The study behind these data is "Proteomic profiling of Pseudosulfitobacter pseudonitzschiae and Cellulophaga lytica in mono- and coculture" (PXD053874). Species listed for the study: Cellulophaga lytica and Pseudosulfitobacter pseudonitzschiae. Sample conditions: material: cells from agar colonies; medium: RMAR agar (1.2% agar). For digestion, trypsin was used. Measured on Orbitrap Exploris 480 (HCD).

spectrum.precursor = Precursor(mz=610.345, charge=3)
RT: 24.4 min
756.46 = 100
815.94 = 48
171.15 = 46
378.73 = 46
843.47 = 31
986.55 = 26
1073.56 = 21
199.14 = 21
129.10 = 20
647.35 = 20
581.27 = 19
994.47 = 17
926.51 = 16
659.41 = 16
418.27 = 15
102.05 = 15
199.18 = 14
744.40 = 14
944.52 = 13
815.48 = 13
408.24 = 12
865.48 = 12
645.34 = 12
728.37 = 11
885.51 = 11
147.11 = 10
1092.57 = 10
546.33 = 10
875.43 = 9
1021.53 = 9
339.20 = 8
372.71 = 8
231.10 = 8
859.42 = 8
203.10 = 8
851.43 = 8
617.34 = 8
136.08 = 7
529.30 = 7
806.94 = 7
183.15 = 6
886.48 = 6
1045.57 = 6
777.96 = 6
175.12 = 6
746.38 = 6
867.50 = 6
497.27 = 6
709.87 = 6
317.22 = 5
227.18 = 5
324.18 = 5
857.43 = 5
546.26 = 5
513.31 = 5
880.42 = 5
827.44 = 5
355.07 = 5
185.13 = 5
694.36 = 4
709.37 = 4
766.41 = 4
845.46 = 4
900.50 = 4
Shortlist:
1) VVYREPVTEPLQTGIK [confident, 99%]
Elemental formula: C83H137N21O25
Calculated monoisotopic mass: 1828.0094 Da
Matched intensity: 72%
Source protein: ATP synthase subunit alpha (atpA, F0RHV5)
Protein positions: 138-153
Protein's organism: Cellulophaga lytica
Neutral mass: 1828.013 Da
Fragment matches: 756.46: y7, 815.94: y14++, 171.15: a2, 378.73: y7++, 843.47: b7, 986.55: y9, 1073.56: b9, 199.14: b2, 129.10: y1-H2O, 647.35: b5, 926.51: b8-H2O, 659.41: y6, 418.27: y4, 102.05: imm E, 744.40: b6, 944.52: b8, 815.48: a7, 865.48: y15++, 885.51: y8, 147.11: y1, 546.33: y5, 339.20: internal PLQ, 372.71: b6++, 231.10: internal TE, 203.10: internal TE-CO, 136.08: imm Y, 529.30: y5-NH3, 806.94: y14-H2O++, 1045.57: a9, 867.50: y8-H2O, 497.27: internal PLQTG, 317.22: y3, 324.18: b5++